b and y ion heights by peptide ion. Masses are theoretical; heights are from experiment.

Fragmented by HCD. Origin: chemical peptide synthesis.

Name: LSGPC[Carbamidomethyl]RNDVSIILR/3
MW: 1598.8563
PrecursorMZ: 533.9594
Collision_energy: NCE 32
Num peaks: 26
175.119 7 y1
201.123 11 b2
257.689 1 y4++
258.145 1 b3
288.203 3 y2
301.205 1 y5++
401.287 11 y3
450.703 4 b8++
500.237 1 b9++
514.371 8 y4
543.325 3 y9++
543.753 1 b10++
600.296 1 b11++
601.403 36 y5
623.340 3 y10++
671.867 17 y11++
700.377 77 y12++
743.893 100 y13++
785.372 1 b7
815.499 1 y7
900.399 5 b8
929.541 2 y8
999.468 1 b9
1086.500 1 b10
1199.584 1 b11
1312.668 1 b12

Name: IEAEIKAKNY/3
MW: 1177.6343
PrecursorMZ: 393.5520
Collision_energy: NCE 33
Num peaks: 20
182.081 48 y1
243.134 42 b2
296.124 40 y2
312.179 8 y5++
314.171 26 b3
342.700 5 b6++
368.721 26 y6++
378.219 9 b7++
424.219 36 y3
433.243 7 y7++
442.266 25 b8++
443.214 5 b4
468.761 27 y8++
495.256 55 y4
533.282 13 y9++
623.351 100 y5
684.393 10 b6
736.435 41 y6
865.478 16 y7
936.515 6 y8

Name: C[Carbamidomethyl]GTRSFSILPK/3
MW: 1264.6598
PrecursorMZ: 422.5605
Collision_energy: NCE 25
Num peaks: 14
147.113 45 y1
244.166 100 y2
279.186 4 y5++
357.250 37 y3
398.674 14 b7++
470.334 19 y4
474.287 6 y8++
524.811 30 y9++
553.322 66 y10++
557.366 45 y5
791.466 4 y7
796.341 15 b7
909.425 32 b8
1022.509 9 b9

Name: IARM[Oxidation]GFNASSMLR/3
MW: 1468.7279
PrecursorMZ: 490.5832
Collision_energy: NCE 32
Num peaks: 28
175.119 24 y1
185.128 7 b2
210.125 1 y3++
244.636 1 b4++
253.641 1 y4++
273.147 1 b5++
288.203 14 y2
297.157 2 y5++
341.230 4 b3
346.681 2 b6++
403.703 14 b7++
419.243 21 y3
439.221 9 b8++
482.737 1 b9++
488.265 5 b4
506.276 75 y4
526.253 1 b10++
545.286 10 b5
593.308 100 y5
643.311 10 y11++
664.345 48 y6
678.829 21 y12++
692.355 18 b6
778.388 25 y7
806.398 12 b7
877.435 3 b8
964.467 1 b9
982.477 1 y9

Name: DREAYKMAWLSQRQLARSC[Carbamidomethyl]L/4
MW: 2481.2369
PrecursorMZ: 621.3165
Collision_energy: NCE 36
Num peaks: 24
132.102 9 y1
272.135 3 b2
292.133 4 y2
382.190 1 b6++
401.178 6 b3
447.711 18 b7++
472.215 23 b4
483.229 13 b8++
535.266 2 y4
566.306 3 y9++
576.269 2 b9++
606.303 5 y5
609.822 53 y10++
616.663 2 y15+++
632.811 3 b10++
635.278 57 b5
666.364 62 y11++
719.387 6 y6
759.404 84 y12++
763.373 34 b6
794.922 100 y13++
847.445 6 y7
860.443 59 y14++
924.490 6 y15++

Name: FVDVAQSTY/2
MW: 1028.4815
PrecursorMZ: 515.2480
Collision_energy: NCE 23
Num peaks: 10
182.081 100 y1
247.144 9 b2
283.129 8 y2
362.171 6 b3
370.161 8 y3
461.239 5 b4
498.219 4 y4
532.277 5 b5
569.257 2 y5
660.335 7 b6

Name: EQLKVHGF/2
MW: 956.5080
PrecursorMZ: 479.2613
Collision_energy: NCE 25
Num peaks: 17
166.086 14 y1
223.108 62 y2
258.108 44 b2
350.711 12 y6++
360.167 46 y3
368.211 14 b6++
371.193 7 b3
396.722 46 b7++
414.740 22 y7++
459.235 36 y4
499.287 2 b4
587.330 62 y5
598.356 7 b5
700.414 100 y6
735.415 23 b6
792.436 8 b7
828.473 2 y7

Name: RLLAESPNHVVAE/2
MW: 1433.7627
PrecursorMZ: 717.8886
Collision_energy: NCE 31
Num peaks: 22
148.060 1 y1
219.098 3 y2
318.166 1 y3
383.277 1 b3
417.234 1 y4
441.246 1 b8++
454.314 1 b4
509.775 100 b9++
554.293 1 y5
559.309 52 b10++
583.356 4 b5
608.844 27 b11++
644.362 10 b12++
670.388 5 b6
765.389 1 y7
767.441 1 b7
852.421 1 y8
881.484 33 b8
981.464 1 y9
1018.543 6 b9
1052.501 1 y10
1117.611 1 b10